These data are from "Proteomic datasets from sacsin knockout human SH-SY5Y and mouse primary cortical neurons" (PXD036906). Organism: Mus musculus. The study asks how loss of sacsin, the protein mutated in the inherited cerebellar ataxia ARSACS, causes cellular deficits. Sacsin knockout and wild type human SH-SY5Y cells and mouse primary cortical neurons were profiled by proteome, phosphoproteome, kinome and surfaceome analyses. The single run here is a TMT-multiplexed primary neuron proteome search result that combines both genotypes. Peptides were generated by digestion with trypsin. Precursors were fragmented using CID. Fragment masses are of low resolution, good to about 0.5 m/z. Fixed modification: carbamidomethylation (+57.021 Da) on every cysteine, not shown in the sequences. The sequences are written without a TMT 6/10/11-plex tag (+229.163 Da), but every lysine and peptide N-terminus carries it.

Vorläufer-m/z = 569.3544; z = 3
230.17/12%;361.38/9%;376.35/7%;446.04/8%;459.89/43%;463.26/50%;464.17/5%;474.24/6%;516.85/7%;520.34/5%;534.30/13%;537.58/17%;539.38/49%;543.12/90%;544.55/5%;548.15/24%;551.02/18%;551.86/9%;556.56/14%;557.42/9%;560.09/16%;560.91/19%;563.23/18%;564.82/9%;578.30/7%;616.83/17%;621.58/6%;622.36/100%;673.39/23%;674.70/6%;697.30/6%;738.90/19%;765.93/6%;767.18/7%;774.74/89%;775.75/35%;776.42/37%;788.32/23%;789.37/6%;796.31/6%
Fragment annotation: 376.35 y1 +K; 463.26 y2 +S; 578.30 y3 +D; 788.32 y5 +PI; 616.83 y7^2 +SK; 673.39 y8^2 +I; 474.24 b2 +MI; 459.89 b4^2 +SK; 622.36 b7^2 +PID; 563.23 prec-H2O^3; 464.17 y2 13C; 789.37 y5 13C
Match: MISKPIDSK (99%)
Modifications: only the fixed ones | Calculated mass: 1705.0417 Da | Mass error: -0.2 ppm | Bond coverage: 6 of 8 | Order not shown by the fragments: S3-K4, P5-I6